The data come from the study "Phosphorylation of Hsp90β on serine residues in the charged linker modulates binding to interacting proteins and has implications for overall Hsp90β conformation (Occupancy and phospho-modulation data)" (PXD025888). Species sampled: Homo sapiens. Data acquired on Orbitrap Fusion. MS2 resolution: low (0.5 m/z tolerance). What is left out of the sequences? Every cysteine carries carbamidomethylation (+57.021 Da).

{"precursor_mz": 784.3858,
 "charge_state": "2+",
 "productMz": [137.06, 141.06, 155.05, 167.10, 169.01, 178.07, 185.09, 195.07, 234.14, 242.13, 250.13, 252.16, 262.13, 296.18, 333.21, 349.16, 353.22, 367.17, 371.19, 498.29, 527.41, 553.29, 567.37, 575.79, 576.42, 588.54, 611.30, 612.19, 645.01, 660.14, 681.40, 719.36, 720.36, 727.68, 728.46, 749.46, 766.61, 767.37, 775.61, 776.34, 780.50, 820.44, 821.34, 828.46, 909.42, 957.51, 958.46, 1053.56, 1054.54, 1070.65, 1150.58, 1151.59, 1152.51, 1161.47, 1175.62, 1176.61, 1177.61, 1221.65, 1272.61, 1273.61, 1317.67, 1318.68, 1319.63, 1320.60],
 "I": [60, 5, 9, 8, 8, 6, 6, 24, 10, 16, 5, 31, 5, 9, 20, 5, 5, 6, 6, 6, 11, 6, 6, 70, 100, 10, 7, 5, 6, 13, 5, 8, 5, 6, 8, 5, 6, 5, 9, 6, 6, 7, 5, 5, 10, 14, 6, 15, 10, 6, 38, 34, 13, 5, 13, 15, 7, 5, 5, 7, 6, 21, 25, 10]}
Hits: {"GHTAMLHTGSWHPK[Label:13C(6)15N(2)]": "99%"}
Mods: a heavy SILAC label on K14
Monoisotopic mass: 1566.7605 Da
Explained intensity: 33%
Cleavages seen: 9 of 13
Protein: WD repeat-containing protein 70 (WDR70, Q9NW82)
Species: Homo sapiens
Precursor neutral mass: 1566.757 Da
Order not shown by the fragments: G1-H2, G9-H12
Assigned peaks: 137.06 is y1-H2O, 155.05 is y1, 167.10 is a2, 178.07 is b2-NH3, 195.07 is b2, 234.14 is y2-H2O, 252.16 is y2, 296.18 is b3, 349.16 is b4-H2O, 367.17 is b4, 371.19 is y3-H2O, 498.29 is b5, 611.30 is b6, 719.36 is y6, 775.61 is precursor-H2O++, 820.44 is y7, 957.51 is y8, 958.46 is y8 iso1, 1053.56 is y9-NH3, 1054.54 is y9-NH3 iso1, 1070.65 is y9, 1161.47 is b11-H2O, 1272.61 is y11